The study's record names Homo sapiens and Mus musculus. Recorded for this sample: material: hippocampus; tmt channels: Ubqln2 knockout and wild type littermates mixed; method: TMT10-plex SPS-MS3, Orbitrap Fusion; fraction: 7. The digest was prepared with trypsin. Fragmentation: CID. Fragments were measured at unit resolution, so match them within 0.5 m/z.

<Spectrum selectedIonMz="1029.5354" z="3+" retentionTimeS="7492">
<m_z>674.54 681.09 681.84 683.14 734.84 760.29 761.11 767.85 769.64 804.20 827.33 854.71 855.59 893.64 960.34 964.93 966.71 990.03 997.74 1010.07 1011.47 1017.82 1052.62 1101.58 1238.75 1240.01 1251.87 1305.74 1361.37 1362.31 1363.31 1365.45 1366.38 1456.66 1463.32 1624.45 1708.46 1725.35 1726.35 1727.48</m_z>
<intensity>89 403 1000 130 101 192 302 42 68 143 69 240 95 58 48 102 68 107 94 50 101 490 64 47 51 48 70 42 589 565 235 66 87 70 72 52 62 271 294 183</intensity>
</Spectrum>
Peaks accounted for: 1052.62 is y_9, 1361.37 is y_12 +PPD, 681.84 is y_12++, 990.03 is y_19++, 1365.45 is b_12, 769.64 is b_14++ +TA, 960.34 is b_18++, 1017.82 is b_19++ +D, 1456.66 is b_27++, 760.29 is b_14-H2O++, 804.20 is b_15-H2O++, 854.71 is b_16-H2O++, 1362.31 is y_12 13C
Hits:
#1 [TMT6plex]-GPSAQPEPDTGVTASTPPDSPQEPLLLR [0.60]
#2 something else [0.40]
Precursor neutral mass: 3085.584 Da